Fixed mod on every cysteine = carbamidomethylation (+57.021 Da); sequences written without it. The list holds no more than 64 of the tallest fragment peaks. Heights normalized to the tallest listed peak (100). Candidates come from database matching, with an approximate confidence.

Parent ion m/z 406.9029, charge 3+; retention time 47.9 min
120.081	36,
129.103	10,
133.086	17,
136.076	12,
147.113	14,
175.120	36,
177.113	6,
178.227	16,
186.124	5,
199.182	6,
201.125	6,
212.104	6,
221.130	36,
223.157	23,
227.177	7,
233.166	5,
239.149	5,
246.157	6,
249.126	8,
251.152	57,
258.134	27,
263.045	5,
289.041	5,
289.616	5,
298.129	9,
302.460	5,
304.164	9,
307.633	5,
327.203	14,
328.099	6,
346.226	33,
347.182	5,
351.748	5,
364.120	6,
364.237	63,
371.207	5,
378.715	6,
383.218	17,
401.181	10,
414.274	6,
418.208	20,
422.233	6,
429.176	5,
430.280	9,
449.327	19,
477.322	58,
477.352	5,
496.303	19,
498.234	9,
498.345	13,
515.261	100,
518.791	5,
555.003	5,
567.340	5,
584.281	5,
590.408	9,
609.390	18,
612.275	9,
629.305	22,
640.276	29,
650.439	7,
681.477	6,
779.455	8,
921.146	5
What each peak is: 175.120 [y1]; 199.182 [internal LL-CO]; 212.104 [internal NP]; 223.157 [a2]; 227.177 [internal LL]; 249.126 [y4-H2O²⁺]; 251.152 [b2]; 258.134 [y4²⁺]; 304.164 [y2]; 346.226 [b3-H2O]; 364.237 [b3]; 401.181 [y3-NH3]; 418.208 [y3]; 449.327 [a4]; 477.322 [b4]; 498.234 [y4-NH3]; 515.261 [y4]; 590.408 [b5]; 612.275 [y5-NH3]; 629.305 [y5]
Rank 1: HLLLINPNER - 99%
Mods: none
Molecular formula: C54H91N17O15
Calculated mass: 1217.6881 Da
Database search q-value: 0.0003
Organism: Plasmodium berghei
Neutral mass: 1217.687 Da
Residues the ladder does not order: H1-L2

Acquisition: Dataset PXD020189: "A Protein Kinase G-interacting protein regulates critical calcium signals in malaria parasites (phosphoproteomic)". The origin of the sample is Plasmodium berghei ANKA. Recorded for this sample: strain: ANKA. Protein cleavage by trypsin. Note that the instrument was Orbitrap Fusion Lumos.